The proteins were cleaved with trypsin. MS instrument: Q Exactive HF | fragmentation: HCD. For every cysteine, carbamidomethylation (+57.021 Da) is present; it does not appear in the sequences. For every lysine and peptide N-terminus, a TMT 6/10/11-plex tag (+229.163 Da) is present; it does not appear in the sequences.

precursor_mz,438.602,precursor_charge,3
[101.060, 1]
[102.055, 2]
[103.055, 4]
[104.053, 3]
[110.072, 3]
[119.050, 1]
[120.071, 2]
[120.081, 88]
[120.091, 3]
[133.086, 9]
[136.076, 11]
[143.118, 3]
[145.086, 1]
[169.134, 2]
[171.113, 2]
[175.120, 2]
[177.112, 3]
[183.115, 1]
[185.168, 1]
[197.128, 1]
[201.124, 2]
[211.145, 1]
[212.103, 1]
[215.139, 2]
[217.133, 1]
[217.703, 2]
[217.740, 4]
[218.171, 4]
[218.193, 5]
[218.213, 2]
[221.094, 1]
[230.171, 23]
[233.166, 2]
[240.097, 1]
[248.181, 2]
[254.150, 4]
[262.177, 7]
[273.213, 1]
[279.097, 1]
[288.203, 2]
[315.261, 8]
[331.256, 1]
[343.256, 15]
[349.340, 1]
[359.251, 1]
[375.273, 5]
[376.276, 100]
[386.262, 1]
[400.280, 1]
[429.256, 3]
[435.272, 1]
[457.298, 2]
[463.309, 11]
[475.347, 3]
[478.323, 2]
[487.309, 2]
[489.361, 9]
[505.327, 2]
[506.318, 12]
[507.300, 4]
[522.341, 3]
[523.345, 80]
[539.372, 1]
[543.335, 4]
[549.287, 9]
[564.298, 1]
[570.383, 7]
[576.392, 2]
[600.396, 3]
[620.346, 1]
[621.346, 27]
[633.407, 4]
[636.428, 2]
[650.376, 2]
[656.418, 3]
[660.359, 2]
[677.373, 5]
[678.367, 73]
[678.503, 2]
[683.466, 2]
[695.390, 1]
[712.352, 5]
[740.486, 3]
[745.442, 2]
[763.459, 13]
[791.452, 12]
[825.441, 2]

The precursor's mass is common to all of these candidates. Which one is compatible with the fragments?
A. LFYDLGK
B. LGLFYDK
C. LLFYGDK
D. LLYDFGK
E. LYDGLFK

Choice E (LYDGLFK). Number of matched b and y ions: 2 for A, 3 for B, 2 for C, 3 for D and 9 for E.

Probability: 95%
Peak identities: 120.08 (F immonium), 136.08 (Y immonium), 143.12 (internal-GL-CO), 171.11 (internal-GL), 230.17 (intact tag), 262.18 (y2²⁺), 279.10 (internal-YD), 315.26 (a1), 343.26 (b1), 359.25 (y1-NH3), 376.28 (y1), 478.32 (a2), 506.32 (b2), 523.35 (y2), 621.35 (b3), 636.43 (y3), 650.38 (a4), 660.36 (b4-H2O), 678.37 (b4), 763.46 (a5), 791.45 (b5)